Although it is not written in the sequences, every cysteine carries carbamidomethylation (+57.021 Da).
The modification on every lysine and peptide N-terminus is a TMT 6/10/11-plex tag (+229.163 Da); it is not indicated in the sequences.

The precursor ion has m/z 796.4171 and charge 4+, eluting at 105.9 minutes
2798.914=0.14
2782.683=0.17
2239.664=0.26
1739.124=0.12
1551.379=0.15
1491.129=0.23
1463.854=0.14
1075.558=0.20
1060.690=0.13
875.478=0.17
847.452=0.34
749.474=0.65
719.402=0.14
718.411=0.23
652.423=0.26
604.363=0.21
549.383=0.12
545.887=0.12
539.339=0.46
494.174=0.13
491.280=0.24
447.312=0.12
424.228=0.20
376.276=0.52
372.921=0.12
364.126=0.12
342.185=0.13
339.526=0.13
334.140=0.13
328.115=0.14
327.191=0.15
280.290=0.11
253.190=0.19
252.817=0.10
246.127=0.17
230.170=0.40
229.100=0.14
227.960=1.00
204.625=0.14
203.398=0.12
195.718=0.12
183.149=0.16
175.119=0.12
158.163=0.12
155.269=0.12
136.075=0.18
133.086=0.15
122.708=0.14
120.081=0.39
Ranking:
1) NFINELDAIDNGVPMFEGVEPIYK [very likely]
Precursor error: -0.6 ppm | Bonds covered: 9 of 23 | Neutral mass: 3181.639 Da | Order not shown by the fragments: N1-F2, L6-D7, A8-E20
Peaks accounted for: y1 = 376.28, y2 = 539.34, y3 = 652.42, y4 = 749.47, b2 = 491.28, b3 = 604.36, b4 = 718.41, b5 = 847.45, b7 = 1075.56, internal FEG = 334.14, immonium F = 120.08, immonium Y = 136.08, cleaved tag = 230.17

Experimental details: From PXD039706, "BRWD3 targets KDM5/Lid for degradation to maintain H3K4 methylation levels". Taxon: Drosophila melanogaster. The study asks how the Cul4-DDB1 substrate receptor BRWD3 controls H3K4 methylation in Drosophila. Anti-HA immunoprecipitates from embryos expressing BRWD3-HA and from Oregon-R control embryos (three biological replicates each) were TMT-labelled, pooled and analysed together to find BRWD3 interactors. The sample: material: embryos; time: 18-24 h after egg laying; extract: anti-HA immunoprecipitation; mixed conditions: BRWD3-HA IP and Oregon-R control IP, 3 replicates each. Proteins were proteolysed with trypsin. Spectra from Orbitrap Fusion, fragmentation method HCD.